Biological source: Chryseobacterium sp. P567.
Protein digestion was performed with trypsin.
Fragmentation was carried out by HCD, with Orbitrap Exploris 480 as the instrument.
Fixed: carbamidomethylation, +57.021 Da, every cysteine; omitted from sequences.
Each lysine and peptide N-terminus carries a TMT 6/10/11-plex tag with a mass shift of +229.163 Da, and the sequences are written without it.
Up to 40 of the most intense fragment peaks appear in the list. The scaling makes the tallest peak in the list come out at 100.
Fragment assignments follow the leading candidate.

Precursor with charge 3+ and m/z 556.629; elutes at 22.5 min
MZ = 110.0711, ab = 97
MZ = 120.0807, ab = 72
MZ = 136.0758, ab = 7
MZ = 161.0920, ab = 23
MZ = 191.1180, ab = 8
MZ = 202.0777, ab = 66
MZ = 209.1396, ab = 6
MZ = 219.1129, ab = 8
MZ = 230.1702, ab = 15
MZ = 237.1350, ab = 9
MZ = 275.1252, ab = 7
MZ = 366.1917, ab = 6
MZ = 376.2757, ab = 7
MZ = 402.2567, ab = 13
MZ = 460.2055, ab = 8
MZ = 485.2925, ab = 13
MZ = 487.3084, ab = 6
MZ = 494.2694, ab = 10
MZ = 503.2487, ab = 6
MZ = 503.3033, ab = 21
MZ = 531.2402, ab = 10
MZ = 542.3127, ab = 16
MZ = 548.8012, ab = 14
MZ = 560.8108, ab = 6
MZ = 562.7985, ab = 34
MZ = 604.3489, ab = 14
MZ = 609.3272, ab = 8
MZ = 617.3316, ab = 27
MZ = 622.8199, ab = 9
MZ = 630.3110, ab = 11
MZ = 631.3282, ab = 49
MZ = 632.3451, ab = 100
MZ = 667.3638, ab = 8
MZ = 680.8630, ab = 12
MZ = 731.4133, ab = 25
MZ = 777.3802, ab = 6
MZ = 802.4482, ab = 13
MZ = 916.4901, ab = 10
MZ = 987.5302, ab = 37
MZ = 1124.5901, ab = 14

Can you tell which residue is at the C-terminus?
That is alanine (A).

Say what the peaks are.
y2 = 161.0920, b2 = 402.2567, b3 = 503.3033, b4 = 632.3451, b5 = 731.4133, b6 = 802.4482, b7 = 916.4901, b8 = 987.5302, b9 = 1124.5901, b9^2 = 562.7985, b10^2 = 631.3282, b11^2 = 680.8630, b3-H2O = 485.2925, b10-NH3^2 = 622.8199, a4 = 604.3489, internal-FA-CO = 191.1180, internal-HV-CO = 209.1396, internal-FA = 219.1129, internal-HV = 237.1350, internal-HH = 275.1252, internal-NAHH = 460.2055, imm H = 110.0711, imm F = 120.0807, intact tag = 230.1702

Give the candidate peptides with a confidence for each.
{"TATEVANAHHVFAA": "high"}

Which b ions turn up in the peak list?
b2, b3, b4, b5, b6, b7, b8, b9, b10 and b11.

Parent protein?
chorismate mutase (AOB46_10355, A0A0N0ZUF2, Chryseobacterium indologenes), residues 85 to 98 (not unique: other genes encoding it, 4).